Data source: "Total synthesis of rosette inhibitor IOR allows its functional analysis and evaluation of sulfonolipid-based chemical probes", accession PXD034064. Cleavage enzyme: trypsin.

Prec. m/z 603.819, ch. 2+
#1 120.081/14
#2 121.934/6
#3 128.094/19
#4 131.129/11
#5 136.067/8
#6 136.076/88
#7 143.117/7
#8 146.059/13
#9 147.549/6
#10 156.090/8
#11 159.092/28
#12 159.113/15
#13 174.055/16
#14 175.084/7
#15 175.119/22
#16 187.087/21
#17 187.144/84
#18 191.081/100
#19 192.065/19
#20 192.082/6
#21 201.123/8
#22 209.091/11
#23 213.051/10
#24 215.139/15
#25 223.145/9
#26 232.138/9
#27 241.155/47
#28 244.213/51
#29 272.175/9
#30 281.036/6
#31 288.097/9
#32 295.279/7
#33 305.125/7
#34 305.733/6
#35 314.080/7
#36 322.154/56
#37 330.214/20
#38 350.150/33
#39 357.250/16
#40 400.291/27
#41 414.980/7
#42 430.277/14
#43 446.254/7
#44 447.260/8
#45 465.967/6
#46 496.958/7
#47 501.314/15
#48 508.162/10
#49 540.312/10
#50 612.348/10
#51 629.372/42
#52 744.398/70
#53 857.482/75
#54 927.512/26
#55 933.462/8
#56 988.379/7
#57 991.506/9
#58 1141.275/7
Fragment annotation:
- y1 +R, 175.119
- y4 +GVV, 430.277
- y5 +A, 501.314
- y6 +Q, 629.372
- y7 +D, 744.398
- y8 +I, 857.482
- b2 +YW, 350.150
- y6-NH3, 612.348
- a2, 322.154
- Y immonium, 136.076
- W immonium, 159.092
Likeliest peptide: YWIDQAGVVR
Confidence: confident
Modified residues: none | Chemical formula: C56H83N15O15 | Calculated mass: 1205.6193 Da | Backbone bonds with an ion: 6 of 9 | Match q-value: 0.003 | Protein: ubiquitinyl hydrolase 1 (PTSG_07883, F2UGL5) | Position in protein: 3242-3251 | Measured neutral mass: 1205.623 Da